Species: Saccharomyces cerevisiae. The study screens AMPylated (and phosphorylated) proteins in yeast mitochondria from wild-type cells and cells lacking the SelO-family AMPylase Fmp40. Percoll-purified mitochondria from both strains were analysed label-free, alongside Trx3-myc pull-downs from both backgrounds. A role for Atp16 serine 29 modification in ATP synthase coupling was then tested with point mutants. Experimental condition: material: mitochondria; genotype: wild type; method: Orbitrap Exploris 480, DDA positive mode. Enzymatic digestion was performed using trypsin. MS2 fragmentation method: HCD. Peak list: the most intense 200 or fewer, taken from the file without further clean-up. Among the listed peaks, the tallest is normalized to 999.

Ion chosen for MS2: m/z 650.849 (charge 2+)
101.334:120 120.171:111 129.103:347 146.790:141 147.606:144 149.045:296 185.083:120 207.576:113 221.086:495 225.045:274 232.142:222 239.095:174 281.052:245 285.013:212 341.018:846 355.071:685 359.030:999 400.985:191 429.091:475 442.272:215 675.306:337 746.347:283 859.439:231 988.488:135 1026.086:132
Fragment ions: 675.306 (y7), 746.347 (y8), 859.439 (y9), 232.142 (y2), 442.272 (b4), 988.488 (y10)
Top candidate: ALKEIAPSGSN[Deamidated]GR (85%)
Chemical formula: C54H93N17O20
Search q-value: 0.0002
Source protein: Pyruvate dehydrogenase complex protein X component, mitochondrial (PDX1, P16451)
Protein's organism: Saccharomyces cerevisiae